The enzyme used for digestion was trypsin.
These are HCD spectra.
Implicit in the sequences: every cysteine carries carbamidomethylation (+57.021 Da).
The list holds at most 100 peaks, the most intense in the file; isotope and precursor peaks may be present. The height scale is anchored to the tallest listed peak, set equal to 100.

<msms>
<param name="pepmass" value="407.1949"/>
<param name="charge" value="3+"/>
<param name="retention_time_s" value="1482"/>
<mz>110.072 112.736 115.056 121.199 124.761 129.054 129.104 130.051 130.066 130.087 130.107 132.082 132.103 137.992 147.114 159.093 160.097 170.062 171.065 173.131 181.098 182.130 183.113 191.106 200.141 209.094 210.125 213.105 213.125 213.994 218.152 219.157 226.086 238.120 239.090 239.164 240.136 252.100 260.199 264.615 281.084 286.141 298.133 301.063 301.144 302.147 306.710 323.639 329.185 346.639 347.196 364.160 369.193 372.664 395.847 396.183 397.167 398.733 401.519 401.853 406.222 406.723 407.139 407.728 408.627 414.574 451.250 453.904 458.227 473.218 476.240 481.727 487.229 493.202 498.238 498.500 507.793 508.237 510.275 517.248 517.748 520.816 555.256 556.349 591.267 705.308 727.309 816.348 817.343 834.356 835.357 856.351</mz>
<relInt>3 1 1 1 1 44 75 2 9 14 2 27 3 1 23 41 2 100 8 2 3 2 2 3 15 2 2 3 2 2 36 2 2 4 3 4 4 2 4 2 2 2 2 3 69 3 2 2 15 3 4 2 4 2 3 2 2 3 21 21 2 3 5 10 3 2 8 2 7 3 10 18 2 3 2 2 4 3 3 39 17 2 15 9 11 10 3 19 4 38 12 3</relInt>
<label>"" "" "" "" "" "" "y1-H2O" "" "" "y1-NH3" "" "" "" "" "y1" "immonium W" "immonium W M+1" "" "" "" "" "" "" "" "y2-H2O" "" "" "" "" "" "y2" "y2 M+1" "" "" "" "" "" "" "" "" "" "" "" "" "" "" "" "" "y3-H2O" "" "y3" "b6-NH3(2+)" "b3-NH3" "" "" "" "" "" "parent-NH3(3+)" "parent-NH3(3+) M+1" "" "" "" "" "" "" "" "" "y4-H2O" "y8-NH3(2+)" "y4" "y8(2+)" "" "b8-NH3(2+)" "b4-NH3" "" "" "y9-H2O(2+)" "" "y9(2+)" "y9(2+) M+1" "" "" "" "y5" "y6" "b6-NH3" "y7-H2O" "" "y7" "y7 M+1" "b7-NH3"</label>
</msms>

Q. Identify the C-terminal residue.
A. Lysine, i.e. K.

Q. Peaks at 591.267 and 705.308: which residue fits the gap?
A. The gap amounts to 114.041; the matching residue is asparagine (N) at residue mass 114.043.

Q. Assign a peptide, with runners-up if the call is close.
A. WAKENDEEAK
Match confidence: firm

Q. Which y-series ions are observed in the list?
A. y1, y2, y3, y4, y5, y6, y7, y8 and y9.

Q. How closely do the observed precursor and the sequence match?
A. The deviation from the calculated m/z of 407.1912 is +9.2 ppm.